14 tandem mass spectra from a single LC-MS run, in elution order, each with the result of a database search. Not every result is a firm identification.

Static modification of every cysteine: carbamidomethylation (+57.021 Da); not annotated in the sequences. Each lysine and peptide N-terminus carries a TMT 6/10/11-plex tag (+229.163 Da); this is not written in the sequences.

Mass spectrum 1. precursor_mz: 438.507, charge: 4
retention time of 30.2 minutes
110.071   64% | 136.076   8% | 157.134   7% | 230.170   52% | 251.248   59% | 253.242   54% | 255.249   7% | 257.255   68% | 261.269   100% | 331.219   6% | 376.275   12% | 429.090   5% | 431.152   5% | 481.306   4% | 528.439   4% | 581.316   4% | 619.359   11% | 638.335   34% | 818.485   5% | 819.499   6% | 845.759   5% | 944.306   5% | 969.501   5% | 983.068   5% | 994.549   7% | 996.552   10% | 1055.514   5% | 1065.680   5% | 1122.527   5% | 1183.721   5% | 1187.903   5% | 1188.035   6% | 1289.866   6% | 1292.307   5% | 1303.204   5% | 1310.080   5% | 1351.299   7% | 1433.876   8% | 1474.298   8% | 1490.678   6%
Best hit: TYSGHKNEK [70%] or none of these [30%]
Fragment ions: 376.275 (y1); 619.359 (y3); 331.219 (b1); 581.316 (b3); 638.335 (b4); 110.071 (imm(H)); 136.076 (imm(Y)); 230.170 (whole tag)

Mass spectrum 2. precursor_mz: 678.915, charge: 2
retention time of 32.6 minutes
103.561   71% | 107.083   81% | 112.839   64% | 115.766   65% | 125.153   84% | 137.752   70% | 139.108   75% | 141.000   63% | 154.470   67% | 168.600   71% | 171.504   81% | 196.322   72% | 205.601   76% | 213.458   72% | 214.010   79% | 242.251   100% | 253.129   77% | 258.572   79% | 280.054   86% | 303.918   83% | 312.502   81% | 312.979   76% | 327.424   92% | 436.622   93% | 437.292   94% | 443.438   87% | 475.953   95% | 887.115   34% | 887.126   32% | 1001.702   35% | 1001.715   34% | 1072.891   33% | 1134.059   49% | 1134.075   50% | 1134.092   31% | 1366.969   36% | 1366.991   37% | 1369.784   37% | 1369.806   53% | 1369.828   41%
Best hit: none found

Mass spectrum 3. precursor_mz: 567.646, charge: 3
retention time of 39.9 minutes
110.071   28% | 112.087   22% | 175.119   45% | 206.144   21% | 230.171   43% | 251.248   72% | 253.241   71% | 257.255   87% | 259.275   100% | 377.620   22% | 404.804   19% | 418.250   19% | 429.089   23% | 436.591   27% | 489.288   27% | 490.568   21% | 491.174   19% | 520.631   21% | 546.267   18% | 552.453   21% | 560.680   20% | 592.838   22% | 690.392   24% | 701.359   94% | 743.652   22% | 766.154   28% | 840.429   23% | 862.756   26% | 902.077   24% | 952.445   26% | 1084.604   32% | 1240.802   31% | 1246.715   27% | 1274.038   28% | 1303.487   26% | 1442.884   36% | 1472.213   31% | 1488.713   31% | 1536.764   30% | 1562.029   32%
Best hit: STANQLRPSTSPGR [75%] or none of these [25%]
Fragment ions: 175.119 (y1); 701.359 (y7); 418.250 (b2); 489.288 (b3); 592.838 (b9^2); 840.429 (y8-NH3); 112.087 (imm(R-NH3)); 230.171 (whole tag)

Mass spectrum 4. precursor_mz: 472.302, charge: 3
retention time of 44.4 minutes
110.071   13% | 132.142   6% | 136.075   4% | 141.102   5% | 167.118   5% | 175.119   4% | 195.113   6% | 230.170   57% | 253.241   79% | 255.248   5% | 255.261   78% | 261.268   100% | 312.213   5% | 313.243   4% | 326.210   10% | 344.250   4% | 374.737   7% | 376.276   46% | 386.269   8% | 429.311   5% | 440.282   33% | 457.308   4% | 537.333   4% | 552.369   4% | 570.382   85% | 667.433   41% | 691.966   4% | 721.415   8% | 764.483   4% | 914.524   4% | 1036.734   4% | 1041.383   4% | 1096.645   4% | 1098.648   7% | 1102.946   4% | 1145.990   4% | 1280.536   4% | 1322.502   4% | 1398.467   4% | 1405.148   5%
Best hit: RAPPPPPPK [95%]
Formula: C61[13C]8H113N15[15N]2O14; Cleavages seen: 6 of 8; Protein: WAS/WASL-interacting protein (MGAL_10B034013, A0A8B6C2K3)
Fragment ions: 376.276 (y1); 570.382 (y3); 667.433 (y4); 764.483 (y5); 386.269 (b1); 457.308 (b2); 326.210 (b4^2); 374.737 (b5^2); 552.369 (y3-H2O); 440.282 (b2-NH3); 537.333 (b3-NH3); 429.311 (a2); 230.170 (whole tag)

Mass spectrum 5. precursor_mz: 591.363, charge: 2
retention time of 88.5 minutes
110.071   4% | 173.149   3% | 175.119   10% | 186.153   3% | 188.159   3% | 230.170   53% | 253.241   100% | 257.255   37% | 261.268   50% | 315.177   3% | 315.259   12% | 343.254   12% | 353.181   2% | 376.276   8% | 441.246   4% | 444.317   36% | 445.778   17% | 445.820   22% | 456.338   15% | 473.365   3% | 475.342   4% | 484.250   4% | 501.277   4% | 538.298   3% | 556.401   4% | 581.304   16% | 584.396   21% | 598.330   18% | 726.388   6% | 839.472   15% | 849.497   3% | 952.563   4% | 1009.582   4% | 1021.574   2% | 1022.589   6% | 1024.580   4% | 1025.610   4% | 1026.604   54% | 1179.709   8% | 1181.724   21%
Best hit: none found

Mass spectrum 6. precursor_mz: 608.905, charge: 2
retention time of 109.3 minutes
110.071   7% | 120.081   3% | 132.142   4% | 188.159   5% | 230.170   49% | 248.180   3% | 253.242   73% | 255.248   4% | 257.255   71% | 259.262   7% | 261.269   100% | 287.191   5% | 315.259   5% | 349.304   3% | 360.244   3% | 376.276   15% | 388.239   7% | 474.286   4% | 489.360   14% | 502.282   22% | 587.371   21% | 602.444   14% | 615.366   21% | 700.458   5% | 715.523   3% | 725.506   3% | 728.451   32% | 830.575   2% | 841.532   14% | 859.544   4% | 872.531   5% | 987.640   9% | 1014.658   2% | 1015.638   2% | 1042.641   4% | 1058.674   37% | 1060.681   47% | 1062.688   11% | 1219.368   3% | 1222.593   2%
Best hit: GTNILLK [80%] or GTNLLLK [10%]
Fragment ions, taking the likeliest candidate: 376.276 (y1); 489.360 (y2); 602.444 (y3); 715.523 (y4); 287.191 (b1); 388.239 (b2); 502.282 (b3); 615.366 (b4); 728.451 (b5); 841.532 (b6); 360.244 (a2); 474.286 (a3); 587.371 (a4); 700.458 (a5); 230.170 (whole tag)

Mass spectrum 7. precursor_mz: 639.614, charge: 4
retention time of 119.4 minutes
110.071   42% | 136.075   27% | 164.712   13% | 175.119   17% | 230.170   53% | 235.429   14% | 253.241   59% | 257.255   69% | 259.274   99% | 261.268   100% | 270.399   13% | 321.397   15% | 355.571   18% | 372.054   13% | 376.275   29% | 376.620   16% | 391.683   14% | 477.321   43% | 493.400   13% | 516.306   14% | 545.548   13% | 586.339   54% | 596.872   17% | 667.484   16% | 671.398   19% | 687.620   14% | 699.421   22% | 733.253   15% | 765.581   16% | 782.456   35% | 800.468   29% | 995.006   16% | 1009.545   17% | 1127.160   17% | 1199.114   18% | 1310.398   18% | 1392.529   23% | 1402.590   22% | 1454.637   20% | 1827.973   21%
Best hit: none found

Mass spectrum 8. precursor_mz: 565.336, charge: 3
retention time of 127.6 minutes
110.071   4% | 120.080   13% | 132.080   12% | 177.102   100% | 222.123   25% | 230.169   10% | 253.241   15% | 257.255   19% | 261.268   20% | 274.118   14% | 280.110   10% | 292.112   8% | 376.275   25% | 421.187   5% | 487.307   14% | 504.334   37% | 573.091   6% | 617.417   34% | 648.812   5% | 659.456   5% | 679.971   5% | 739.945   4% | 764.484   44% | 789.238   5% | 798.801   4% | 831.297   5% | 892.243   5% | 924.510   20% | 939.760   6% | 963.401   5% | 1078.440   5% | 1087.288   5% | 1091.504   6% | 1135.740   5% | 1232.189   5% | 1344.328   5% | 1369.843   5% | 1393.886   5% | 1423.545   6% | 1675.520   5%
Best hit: unknown

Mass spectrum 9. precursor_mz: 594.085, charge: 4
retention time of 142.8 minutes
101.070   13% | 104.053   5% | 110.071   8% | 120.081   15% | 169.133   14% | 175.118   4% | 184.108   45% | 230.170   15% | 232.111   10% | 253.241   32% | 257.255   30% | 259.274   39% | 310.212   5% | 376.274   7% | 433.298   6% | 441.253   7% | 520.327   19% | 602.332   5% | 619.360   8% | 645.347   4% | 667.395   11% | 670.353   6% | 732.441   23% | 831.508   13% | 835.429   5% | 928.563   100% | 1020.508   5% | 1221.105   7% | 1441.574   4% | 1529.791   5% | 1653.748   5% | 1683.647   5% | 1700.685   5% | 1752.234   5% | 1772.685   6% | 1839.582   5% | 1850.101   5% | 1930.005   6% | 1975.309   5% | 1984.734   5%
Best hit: WRDAFDKESLFSGK [90%]
Formula: C101[13C]12H172N23[15N]3O29; Cleavages seen: 5 of 13; Protein: Programmed cell death 6-interacting protein (MGAL_10B068196, A0A8B6D9E3)
Fragment ions: 376.274 (y1); 433.298 (y2); 520.327 (y3); 667.395 (y4); 1020.508 (b6); 670.353 (b3-NH3); 120.081 (imm(F)); 230.170 (whole tag)

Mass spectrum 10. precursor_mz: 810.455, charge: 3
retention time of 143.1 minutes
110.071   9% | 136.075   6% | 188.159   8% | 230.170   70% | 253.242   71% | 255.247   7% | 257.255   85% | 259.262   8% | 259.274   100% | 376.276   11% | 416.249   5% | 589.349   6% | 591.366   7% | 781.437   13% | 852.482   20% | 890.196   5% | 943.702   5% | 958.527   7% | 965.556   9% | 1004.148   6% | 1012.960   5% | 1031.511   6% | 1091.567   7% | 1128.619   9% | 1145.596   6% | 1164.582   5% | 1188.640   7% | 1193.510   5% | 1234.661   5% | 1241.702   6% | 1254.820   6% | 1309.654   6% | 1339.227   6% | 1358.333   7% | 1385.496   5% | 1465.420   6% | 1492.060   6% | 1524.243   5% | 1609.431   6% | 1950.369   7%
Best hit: WEGGGKDIYLAGSFNK [90%]
Formula: C104[13C]12H176N23[15N]3O30; Cleavages seen: 7 of 15; Protein: 5'-AMP-activated protein kinase subunit beta-1 (MGAL_10B019237, A0A8B6DHN4)
Fragment ions: 376.276 (y1); 781.437 (y5); 852.482 (y6); 965.556 (y7); 1128.619 (y8); 1241.702 (y9); 416.249 (b1); 1188.640 (b7); 136.075 (imm(Y)); 230.170 (whole tag)

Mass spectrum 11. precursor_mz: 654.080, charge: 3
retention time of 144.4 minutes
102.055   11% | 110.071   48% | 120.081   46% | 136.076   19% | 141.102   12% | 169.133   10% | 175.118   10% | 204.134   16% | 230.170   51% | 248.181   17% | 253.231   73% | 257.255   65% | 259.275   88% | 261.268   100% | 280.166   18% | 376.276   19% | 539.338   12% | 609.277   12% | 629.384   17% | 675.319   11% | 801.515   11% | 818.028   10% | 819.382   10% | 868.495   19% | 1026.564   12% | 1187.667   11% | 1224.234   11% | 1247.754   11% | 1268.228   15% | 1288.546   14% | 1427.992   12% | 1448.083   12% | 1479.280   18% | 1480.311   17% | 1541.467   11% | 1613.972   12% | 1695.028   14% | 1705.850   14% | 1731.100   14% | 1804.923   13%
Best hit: unknown

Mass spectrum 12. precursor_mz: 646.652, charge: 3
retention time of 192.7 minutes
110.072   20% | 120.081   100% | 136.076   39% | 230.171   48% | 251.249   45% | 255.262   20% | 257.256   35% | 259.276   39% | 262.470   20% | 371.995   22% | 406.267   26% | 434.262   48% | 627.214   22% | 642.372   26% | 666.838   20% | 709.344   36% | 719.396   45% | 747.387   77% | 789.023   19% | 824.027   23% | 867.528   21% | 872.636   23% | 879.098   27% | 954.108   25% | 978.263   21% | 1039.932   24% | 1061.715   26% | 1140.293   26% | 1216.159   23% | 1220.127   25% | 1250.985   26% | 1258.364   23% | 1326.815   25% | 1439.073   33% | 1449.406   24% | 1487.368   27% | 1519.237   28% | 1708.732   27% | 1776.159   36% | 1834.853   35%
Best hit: GFPSEFATYLNFCR [55%] or none of these [45%]
Fragment ions: 709.344 (y5); 434.262 (b2); 747.387 (b5); 406.267 (a2); 719.396 (a5); 120.081 (imm(F)); 136.076 (imm(Y)); 230.171 (whole tag)

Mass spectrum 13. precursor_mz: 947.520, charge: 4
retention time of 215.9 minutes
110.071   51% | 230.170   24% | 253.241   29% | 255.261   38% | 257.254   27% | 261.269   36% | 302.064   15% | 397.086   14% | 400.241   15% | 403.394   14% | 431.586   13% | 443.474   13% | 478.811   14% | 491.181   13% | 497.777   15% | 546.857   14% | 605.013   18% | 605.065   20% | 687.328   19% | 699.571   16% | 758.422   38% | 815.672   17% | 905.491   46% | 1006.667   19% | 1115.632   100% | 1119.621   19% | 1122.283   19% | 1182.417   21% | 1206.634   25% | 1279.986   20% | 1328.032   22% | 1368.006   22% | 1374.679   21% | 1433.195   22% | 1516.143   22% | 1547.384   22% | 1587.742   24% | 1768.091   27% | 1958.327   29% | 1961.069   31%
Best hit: no peptide assigned

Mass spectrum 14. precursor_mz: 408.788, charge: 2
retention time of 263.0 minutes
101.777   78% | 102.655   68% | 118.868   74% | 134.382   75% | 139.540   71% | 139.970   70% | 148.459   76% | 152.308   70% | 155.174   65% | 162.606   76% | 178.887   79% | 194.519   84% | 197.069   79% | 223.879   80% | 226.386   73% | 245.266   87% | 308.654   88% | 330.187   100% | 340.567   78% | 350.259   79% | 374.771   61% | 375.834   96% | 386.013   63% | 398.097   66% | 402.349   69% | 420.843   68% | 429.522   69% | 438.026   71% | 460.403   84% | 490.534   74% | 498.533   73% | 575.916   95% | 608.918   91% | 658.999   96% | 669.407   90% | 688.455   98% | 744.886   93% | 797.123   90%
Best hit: none found

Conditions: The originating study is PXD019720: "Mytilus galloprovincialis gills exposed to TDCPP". Organism of origin: Mytilus galloprovincialis. The sample: run type: fraction series; material: gills; mixed conditions: control, solvent control (acetone) and TDCPP 10 µg/L at 7 and 28 days; extract: high pH reversed-phase peptide fraction; fraction: fraction 7. Proteolysis was carried out with trypsin. Which instrument? LTQ Orbitrap Elite.